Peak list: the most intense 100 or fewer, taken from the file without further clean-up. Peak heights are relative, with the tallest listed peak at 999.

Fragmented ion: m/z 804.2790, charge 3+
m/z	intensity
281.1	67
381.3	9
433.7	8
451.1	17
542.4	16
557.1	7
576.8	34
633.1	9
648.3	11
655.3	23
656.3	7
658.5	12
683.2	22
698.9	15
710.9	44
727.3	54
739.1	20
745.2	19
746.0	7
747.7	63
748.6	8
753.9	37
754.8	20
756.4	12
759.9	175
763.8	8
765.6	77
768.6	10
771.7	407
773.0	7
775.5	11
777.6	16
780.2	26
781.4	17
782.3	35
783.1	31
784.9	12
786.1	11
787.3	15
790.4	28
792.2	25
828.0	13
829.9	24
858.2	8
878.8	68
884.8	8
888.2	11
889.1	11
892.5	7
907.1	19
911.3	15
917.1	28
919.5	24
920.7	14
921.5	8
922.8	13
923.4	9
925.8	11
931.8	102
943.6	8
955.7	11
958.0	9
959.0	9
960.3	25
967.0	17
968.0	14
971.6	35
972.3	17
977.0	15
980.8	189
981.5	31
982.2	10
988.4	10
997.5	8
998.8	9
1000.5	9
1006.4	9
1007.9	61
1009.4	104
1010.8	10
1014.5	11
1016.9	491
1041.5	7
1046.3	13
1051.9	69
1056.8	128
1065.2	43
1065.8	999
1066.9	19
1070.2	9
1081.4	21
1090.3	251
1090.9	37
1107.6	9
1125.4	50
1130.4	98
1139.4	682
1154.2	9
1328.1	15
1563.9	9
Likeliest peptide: AEAKEES(+79.97)EES(+79.97)DEDM(+15.99)GFGLFD, 99%
Mods: phosphorylation on S7, phosphorylation on S10 and oxidation on M14 | Theoretical neutral mass: 2409.8121 Da | Precursor error: +1.3 ppm | Explained intensity: 71% | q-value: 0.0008 | Source protein: Large ribosomal subunit protein uL10 (Rplp0, P14869) | Protein positions: 298-317 | Protein's organism: Mus musculus | Precursor neutral mass: 2409.815 Da | Order taken from the database: A1-D11, D13-M14, G15-F16
Annotated peaks:
ion	m/z
y2+	281.1
y6+	655.3
b11++	683.2
b12++	747.7
b14++	878.8
b16++	980.8
b17++	1009.4
b18++	1065.8
b19++	1139.4
b7-H3PO4+	727.3
b10-H3PO4++	576.8
b14-H3PO4++	829.9
b16-H3PO4++	931.8
b17-H3PO4++	960.3
b18-H3PO4++	1016.9
b19-H3PO4++	1090.3
b19-H2O++	1130.4
b18-H2O++ or y18-H3PO4++	1056.8
p-H3PO4+++	771.7
y6+ iso1	656.3

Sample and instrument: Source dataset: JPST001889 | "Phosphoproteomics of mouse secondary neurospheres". The origin of the sample is Mus musculus. The study asks whether chitinase-like protein 3 (CHIL3), secreted by endothelial colony-forming cells, acts as a niche factor for neural stem cells. Mouse secondary neurospheres were cultured with recombinant CHIL3 or with control medium plus FGF-2 and EGF for 3 or 7 days, and their phosphoproteomes were compared by label-free nanoLC-MS/MS. Recorded for this sample: material: secondary neurospheres (neural stem cells). Proteolytic enzyme: trypsin. For these measurements the instrument was LTQ Orbitrap. The fragment scans are low resolution (about ±0.5 m/z).